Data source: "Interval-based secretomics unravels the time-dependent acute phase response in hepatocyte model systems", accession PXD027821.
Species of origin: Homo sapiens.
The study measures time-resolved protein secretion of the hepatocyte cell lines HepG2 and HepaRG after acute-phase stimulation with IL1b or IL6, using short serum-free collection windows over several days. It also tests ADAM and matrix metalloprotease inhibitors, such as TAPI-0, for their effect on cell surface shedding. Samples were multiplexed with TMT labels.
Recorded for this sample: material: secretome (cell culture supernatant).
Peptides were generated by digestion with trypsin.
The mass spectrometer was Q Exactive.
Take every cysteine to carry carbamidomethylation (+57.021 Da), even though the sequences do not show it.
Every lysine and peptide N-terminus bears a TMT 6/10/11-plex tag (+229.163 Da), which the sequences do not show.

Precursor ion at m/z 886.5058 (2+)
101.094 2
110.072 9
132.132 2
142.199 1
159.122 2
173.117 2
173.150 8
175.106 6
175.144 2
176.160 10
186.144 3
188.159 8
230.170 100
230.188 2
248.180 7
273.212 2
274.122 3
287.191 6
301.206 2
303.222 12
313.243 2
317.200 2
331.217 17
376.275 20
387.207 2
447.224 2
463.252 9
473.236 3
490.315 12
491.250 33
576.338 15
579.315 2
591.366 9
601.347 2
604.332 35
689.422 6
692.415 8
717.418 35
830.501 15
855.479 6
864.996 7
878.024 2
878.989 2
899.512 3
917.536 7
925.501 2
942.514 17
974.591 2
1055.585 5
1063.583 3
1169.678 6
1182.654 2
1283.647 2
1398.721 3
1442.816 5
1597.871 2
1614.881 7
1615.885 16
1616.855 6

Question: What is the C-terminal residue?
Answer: Lysine, i.e. K.

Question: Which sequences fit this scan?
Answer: TCLLISYTTNK
Match probability: 0.99

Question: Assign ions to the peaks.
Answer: {"y1": 376.275, "y2": 490.315, "y3": 591.366, "y4": 692.415, "y5": 855.479, "y6": 942.514, "y7": 1055.585, "b1": 331.217, "b2": 491.250, "b3": 604.332, "b4": 717.418, "b5": 830.501, "b6": 917.536, "b2-H2O": 473.236, "a1": 303.222, "a2": 463.252, "a3": 576.338, "a4": 689.422, "internal CL": 274.122, "internal CLL": 387.207, "cleaved tag": 230.170}